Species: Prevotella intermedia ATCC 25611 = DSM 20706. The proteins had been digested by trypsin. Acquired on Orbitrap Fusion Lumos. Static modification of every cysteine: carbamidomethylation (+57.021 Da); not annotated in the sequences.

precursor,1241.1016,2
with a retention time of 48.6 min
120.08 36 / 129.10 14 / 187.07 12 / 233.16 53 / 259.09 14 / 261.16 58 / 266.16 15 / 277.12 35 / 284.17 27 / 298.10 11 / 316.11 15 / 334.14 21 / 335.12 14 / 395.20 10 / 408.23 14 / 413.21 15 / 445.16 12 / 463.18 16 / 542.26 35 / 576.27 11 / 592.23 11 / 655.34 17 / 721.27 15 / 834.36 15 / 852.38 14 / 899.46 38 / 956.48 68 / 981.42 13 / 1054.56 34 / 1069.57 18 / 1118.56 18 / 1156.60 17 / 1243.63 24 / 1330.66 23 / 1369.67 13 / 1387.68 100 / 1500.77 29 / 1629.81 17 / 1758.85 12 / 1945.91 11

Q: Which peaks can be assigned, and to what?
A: 120.08 = imm(F), 129.10 = y1-H2O, 187.07 = internal EG, 233.16 = a2, 259.09 = internal EE, 261.16 = b2, 266.16 = y2-H2O, 277.12 = internal FE, 284.17 = y2, 298.10 = internal EGE-H2O, 316.11 = internal EGE, 334.14 = internal FEG, 395.20 = y3-H2O, 408.23 = b3, 413.21 = y3, 445.16 = internal EGEE, 463.18 = internal FEGE, 542.26 = y4, 655.34 = y5, 852.38 = b7, 899.46 = y7, 956.48 = y8, 981.42 = b8, 1069.57 = y9, 1156.60 = y10, 1243.63 = y11, 1330.66 = y12, 1369.67 = y13-H2O, 1387.68 = y13, 1500.77 = y14, 1629.81 = y15, 1758.85 = y16

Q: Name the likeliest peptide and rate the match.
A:
* FIFEGEEEIGSSSLGPFIEEHK (prob. 0.90)